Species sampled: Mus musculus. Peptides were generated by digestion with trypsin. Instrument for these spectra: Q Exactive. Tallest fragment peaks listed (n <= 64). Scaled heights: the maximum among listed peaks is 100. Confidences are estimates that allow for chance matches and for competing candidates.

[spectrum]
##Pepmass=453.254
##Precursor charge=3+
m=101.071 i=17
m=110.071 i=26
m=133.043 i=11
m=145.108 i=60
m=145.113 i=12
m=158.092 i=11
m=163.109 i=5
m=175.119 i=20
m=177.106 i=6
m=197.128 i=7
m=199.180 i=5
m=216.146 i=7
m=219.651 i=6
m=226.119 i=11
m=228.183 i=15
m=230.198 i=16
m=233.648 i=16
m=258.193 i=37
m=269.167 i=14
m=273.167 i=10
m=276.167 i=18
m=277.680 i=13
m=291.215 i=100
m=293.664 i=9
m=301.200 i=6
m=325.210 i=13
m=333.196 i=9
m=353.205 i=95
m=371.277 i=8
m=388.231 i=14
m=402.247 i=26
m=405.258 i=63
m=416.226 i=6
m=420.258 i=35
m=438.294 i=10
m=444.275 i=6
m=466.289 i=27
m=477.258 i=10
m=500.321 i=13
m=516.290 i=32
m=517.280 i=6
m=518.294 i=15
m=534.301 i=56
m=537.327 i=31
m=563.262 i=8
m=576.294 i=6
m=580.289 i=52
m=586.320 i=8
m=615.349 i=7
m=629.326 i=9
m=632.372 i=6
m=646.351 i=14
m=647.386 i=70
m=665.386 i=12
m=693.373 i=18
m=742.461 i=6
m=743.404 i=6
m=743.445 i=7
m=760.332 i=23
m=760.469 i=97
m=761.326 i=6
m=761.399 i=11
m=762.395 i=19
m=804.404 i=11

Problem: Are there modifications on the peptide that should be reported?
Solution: Yes. Modification(s): an iTRAQ 4-plex tag on the N-terminus, carbamidomethylation on C7 and an iTRAQ 4-plex tag on K9.

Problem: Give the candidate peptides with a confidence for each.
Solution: (itraq4)-AHIAQLC(cam)EK(itraq4)
Reliability: 99%

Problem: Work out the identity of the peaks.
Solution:
* 291.215 = y1 +K(itraq4)
* 420.258 = y2 +E
* 580.289 = y3 +C(cam)
* 693.373 = y4 +L
* 216.146 = b1 +(itraq4)-A
* 353.205 = b2 +H
* 177.106 = b2++
* 466.289 = b3 +I
* 233.648 = b3++
* 537.327 = b4 +A
* 269.167 = b4++
* 665.386 = b5 +Q
* 333.196 = b5++
* 402.247 = y2-H2O
* 563.262 = y3-NH3
* 804.404 = y5-NH3
* 325.210 = a2
* 438.294 = a3
* 101.071 = imm Q
* 110.071 = imm H
* 133.043 = imm C(cam)
* 145.108 = whole tag

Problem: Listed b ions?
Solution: b1, b2, b3, b4 and b5.

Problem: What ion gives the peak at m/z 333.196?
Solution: m/z 333.196 represents b5++, namely the first 5 residues (AHIAQ), charge 2+.